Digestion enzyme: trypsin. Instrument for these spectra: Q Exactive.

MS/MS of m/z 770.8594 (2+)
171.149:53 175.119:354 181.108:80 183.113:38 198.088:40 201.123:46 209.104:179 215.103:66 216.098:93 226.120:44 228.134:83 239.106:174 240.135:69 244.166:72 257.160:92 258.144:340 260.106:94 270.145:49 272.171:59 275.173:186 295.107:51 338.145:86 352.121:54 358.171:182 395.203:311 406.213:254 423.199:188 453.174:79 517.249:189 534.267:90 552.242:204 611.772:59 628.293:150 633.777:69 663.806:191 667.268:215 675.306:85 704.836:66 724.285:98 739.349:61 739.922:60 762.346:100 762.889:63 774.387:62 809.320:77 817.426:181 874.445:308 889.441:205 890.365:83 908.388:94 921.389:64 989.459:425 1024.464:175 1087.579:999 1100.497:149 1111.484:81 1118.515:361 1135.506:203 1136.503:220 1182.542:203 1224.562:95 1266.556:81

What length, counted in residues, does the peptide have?
It contains 14 residues.

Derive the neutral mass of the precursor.
It is 1539.704 Da, since (m/z − 1.00728) × 2 gives that value.

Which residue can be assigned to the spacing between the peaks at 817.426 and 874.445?
Difference 57.019, in line with glycine (G) (residue mass 57.021).

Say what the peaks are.
  181.108 int AH-CO
  209.104 int AH
  215.103 b2
  228.134 int VQ
  257.160 y2-H2O
  258.144 a3
  260.106 int QM
  275.173 y2
  338.145 int AHE
  395.203 a4
  406.213 y3
  423.199 b4
  453.174 int DAHE
  517.249 y4-NH3
  534.267 y4
  552.242 b5
  628.293 y11²⁺
  633.777 b12²⁺
  663.806 y12²⁺
  667.268 b6
  724.285 b7
  762.346 parent-NH3²⁺
  817.426 y7
  874.445 y8
  890.365 b9-H2O
  908.388 b9
  1100.497 y10-H2O
  1118.515 y10
  1135.506 b11
  1136.503 b11 13C
  1266.556 b12

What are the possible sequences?
VDAHEDGPSVQMQK
Chance of being right: 99%

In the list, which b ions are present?
b2, b4, b5, b6, b7, b9, b11 and b12.